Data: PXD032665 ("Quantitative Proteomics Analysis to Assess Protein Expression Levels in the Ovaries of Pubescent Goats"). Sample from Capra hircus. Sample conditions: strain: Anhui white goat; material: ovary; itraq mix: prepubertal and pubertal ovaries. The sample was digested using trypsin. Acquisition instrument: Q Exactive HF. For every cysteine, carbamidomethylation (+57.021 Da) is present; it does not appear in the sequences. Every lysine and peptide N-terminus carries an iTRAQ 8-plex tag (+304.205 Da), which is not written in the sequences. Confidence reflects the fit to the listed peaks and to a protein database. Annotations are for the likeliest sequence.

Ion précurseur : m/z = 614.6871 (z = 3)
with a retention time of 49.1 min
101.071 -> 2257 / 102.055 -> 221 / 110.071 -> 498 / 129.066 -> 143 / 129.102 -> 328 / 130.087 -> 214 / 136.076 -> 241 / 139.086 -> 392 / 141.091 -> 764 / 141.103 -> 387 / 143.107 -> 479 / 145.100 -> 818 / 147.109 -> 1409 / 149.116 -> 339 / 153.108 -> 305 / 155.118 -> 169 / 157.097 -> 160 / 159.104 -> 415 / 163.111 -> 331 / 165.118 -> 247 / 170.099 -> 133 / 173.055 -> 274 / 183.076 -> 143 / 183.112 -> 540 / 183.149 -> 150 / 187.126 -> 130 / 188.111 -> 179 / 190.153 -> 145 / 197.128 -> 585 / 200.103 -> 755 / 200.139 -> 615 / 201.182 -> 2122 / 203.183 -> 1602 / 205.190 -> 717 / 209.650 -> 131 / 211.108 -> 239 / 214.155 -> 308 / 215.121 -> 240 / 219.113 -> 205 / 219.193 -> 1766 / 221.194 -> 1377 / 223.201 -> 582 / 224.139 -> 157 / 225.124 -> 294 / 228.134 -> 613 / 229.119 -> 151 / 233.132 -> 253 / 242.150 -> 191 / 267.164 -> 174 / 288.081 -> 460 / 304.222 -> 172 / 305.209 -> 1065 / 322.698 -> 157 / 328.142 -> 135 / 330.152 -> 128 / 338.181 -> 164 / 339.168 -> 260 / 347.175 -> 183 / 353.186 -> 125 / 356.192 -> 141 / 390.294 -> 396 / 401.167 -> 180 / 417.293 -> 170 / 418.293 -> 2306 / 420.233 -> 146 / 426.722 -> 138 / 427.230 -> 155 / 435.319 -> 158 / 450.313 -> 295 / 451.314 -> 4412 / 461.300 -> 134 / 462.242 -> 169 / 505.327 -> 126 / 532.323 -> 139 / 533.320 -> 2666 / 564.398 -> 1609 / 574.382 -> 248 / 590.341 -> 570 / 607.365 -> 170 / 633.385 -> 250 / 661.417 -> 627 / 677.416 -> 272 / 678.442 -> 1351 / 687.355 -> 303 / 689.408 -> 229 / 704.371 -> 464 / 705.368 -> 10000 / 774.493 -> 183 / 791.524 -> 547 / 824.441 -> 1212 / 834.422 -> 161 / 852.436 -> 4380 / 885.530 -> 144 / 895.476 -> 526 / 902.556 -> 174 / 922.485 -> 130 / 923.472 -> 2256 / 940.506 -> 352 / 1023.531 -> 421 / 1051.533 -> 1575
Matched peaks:
  101.071 Imm-Q
  173.055 N[Deamidated]G internal
  200.103 AQ internal
  200.139 LN-CO internal
  214.155 QL-CO internal
  219.113 FA internal
  228.134 LN internal
  242.150 QL internal
  288.081 N[Deamidated]GD internal
  305.209 cleaved tag
  356.192 QLN internal
  418.293 b1
  427.230 AQLN internal
  451.314 y1
  505.327 a2
  533.320 b2
  564.398 y2
  590.341 b3
  661.417 y3-NH3
  678.442 y3
  687.355 b4-H2O
  704.371 y10-NH3^2+
  705.368 b4
  774.493 y4-NH3
  791.524 y4
  824.441 a5
  834.422 b5-H2O
  852.436 b5
  895.476 a6
  902.556 y5-NH3
  923.472 b6
  1023.531 a7
  1051.533 b7
Assignment: LN[Deamidated]GDFAQLNLK
Confidence: near certain, 99%
Alternative assignments: -
Modifications: deamidation on N2
Chemical formula: C69[13C]14H136N20[15N]2O24
Monoisotopic mass: 1841.0508 Da
Share of listed intensity explained: 63%
Precursor neutral mass: 1841.039 Da
Residues the ladder does not order: none